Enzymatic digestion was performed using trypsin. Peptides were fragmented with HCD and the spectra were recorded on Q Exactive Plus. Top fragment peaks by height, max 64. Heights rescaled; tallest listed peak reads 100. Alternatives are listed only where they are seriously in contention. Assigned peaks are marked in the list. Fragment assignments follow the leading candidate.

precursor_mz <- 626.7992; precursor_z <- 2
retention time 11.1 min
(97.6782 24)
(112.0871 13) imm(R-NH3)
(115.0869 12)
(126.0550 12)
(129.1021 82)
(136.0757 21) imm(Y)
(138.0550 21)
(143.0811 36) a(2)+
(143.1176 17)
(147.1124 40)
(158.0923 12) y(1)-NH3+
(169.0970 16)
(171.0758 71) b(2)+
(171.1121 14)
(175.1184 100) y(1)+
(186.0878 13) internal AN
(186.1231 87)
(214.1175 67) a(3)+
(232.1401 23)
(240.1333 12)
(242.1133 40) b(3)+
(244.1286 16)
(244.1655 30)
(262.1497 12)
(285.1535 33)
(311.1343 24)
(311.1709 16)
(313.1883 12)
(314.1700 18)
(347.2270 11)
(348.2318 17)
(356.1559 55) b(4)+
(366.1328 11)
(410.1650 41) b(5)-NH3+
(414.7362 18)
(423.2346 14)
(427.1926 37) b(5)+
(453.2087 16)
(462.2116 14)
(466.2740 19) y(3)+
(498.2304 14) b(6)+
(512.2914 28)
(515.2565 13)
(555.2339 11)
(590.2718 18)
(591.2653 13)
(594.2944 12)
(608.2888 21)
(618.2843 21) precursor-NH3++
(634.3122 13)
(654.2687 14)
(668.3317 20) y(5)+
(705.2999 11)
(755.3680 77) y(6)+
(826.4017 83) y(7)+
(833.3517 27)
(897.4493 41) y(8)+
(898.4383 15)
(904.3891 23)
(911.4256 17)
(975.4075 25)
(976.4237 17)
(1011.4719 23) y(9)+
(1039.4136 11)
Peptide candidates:
* (+26)-SGANAASSDYKR: 0.85
Precursor error: -0.4 ppm; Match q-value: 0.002; Measured neutral mass: 1251.584 Da; Residues the ladder does not order: S1-G2, S8-D9, Y10-K11